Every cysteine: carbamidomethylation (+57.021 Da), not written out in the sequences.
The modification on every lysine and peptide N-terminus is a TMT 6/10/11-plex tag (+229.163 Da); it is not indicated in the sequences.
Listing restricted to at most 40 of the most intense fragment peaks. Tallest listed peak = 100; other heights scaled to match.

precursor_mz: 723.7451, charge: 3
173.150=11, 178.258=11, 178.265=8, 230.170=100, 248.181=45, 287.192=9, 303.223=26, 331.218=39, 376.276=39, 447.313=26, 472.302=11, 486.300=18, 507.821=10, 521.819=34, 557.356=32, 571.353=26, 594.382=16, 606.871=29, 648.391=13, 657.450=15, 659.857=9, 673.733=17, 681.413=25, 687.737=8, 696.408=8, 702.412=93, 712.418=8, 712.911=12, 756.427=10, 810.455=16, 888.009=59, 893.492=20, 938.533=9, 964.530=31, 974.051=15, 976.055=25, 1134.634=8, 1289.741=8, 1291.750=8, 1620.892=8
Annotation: 376.276 y1, 447.313 y2, 594.382 y3, 681.413 y4, 810.455 y5, 331.218 b1, 486.300 b5^2+, 521.819 b6^2+, 571.353 b7^2+, 606.871 b8^2+, 893.492 y6-CH4SO, 964.530 y7-CH4SO, 1134.634 y9-CH4SO, 303.223 a1, 702.412 precursor-CH4SO^3+, 712.418 internal PGKEA, 230.170 whole tag
Candidate peptides:
* TPGKEAVAM[Oxidation]ESFAK (almost certain, 99%)
Formula: C88[13C]12H164N19[15N]3O28S | Theoretical neutral mass: 2168.2120 Da | Error: +0.7 ppm | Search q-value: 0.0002 | From protein: T-complex protein 1 subunit beta (Cct2, G3HZ42) | Position in protein: 428-441 | Organism: Cricetulus griseus | Precursor neutral mass: 2168.213 Da

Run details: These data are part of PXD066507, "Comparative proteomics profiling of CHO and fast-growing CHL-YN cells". The biological source of the sample is Cricetulus griseus. RIPA lysis, DTT/iodoacetamide, SP3 cleanup, on-bead trypsin digestion, TMT10plex labelling, pooling, basic reversed-phase fractionation into 24 fractions; nanoLC C18 90 min gradient, Orbitrap Fusion Lumos, data-dependent top-15 HCD MS2. Sample details: tmt channels: CHO-K1-IgG cells, CHL-YN-IgG cells, lung tissue (triplicates); fraction: 12. enzyme=trypsin. Instrument and fragmentation method: Orbitrap Fusion Lumos, HCD.